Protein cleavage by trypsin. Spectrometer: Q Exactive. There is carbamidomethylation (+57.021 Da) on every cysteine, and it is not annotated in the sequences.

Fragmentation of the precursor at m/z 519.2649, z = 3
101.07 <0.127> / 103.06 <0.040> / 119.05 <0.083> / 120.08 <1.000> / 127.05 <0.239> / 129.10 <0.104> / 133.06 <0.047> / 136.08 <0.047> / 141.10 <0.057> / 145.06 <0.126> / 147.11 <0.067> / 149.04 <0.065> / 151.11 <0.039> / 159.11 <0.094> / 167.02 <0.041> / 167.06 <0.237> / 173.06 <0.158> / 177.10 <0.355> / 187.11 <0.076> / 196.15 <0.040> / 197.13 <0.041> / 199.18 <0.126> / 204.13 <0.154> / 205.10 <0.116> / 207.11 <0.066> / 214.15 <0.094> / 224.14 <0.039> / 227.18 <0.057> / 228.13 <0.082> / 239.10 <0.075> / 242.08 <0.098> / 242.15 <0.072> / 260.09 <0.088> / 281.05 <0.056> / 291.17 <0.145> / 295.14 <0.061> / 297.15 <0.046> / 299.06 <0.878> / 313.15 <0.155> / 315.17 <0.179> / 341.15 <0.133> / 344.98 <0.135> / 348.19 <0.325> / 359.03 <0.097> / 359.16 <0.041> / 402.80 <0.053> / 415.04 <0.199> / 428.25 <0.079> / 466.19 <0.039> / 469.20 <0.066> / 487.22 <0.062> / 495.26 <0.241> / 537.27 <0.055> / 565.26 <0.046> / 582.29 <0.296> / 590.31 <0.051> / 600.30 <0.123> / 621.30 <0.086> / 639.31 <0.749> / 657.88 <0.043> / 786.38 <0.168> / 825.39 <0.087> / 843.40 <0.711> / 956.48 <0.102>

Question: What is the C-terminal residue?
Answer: Lysine, symbol K.

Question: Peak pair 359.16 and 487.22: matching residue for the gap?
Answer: Delta = 128.06; match: glutamine (Q) (residue mass 128.06).

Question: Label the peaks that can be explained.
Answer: y1 +K = 147.11, y2 +G = 204.13, y3 +S = 291.17, y4 +G = 348.19, y5 +F = 495.26, y6 +S = 582.29, y7 +G = 639.31, y8 +F = 786.38, y9 +G = 843.40, y10 +I = 956.48, b2 +GD = 173.06, b3 +S = 260.09, b4 +V = 359.16, b5 +Q = 487.22, b6 +L = 600.30, y1-H2O = 129.10, y2-NH3 = 187.11, y6-NH3 = 565.26, y7-H2O = 621.30, y9-H2O = 825.39, y12-H2O++ = 590.31, b3-H2O = 242.08, b4-H2O = 341.15, b5-H2O = 469.20, a2 = 145.06, internal GF-CO = 177.10, internal LI-CO = 199.18, internal GF = 205.10, internal QL-CO = 214.15, internal LI = 227.18, internal VQ = 228.13, internal QL = 242.15, internal SVQ-H2O = 297.15, internal SVQ = 315.17, internal SVQL = 428.25, immonium Q = 101.07, immonium F = 120.08

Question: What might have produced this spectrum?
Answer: GDSVQLIGFGSFGSGK (confidence 99%)

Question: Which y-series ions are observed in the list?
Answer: y1, y2, y3, y4, y5, y6, y7, y8, y9 and y10.

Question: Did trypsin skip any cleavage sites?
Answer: None present.

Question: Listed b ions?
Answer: b2, b3, b4, b5 and b6.

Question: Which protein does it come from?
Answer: Bacterial DNA-binding family protein (C7S16_3582, A0AAW9D5C1, Burkholderia thailandensis), residues 39 to 54.